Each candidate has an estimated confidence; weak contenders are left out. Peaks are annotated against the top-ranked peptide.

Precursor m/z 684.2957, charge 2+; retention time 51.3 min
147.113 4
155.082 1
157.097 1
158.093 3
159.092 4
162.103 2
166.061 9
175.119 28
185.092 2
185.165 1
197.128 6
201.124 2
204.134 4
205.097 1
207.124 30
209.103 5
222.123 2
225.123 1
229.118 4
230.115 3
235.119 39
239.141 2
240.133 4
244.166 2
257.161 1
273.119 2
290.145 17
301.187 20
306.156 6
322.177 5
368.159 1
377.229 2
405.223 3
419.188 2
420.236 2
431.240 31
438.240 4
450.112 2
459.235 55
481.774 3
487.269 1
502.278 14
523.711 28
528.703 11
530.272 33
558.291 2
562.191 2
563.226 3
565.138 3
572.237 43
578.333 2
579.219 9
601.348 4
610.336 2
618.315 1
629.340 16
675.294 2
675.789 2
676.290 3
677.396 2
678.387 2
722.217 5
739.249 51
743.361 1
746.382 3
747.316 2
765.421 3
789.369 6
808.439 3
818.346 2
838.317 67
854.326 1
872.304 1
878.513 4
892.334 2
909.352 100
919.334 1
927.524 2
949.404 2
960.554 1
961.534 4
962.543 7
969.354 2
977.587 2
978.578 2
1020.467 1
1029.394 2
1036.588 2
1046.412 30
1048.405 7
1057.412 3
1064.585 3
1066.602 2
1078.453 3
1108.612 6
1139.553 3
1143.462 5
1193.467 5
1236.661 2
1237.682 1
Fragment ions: y1 +R (175.119), y2 +D (290.145), y3 +E (419.188), y4 +C(cam) (579.219), y5 +C(cam) (739.249), y6 +V (838.317), y7 +A (909.352), y8 +H (1046.412), y8++ (523.711), y9 +P (1143.462), y9++ (572.237), b2 +(pyro)-QL (225.123), b3 +P (322.177), b4 +H (459.235), b5 +A (530.272), b6 +V (629.340), b7 +C(cam) (789.369), b8 +C(cam) (949.404), b9 +E (1078.453), b10 +D (1193.467), y1-NH3 (158.093), y2-NH3 (273.119), y4-NH3 (562.191), y5-NH3 (722.217), y7-NH3 (892.334), y8-NH3 (1029.394), y9-H2O++ (563.226), a2 (197.128), a4 (431.240), a5 (502.278), a6 (601.348), precursor-H2O++ (675.294), internal PH-CO (207.124), internal HA (209.103), internal PH (235.119), internal PHA (306.156), internal PHAV (405.223), internal C(cam)C(cam)E (450.112), internal C(cam)C(cam)ED (565.138), precursor-H2O++ iso1 (675.789), precursor-H2O++ iso2 (676.290)
Suggested sequence: (pyro)-QLPHAVC(cam)C(cam)EDR
Match probability: 99%
Competing matches: -
Molecular formula: C55H86N18O19S2; Calculated monoisotopic mass: 1366.5758 Da; Share of listed intensity explained: 79%; Bond coverage: 9 of 10; Protein's organism: Homo sapiens; Neutral mass: 1366.577 Da; Residues whose order the peaks leave open: Q1-L2

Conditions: The sample was sourced from Homo sapiens. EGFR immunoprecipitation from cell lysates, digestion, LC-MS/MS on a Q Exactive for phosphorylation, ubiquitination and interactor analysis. Fragmentation technique: HCD.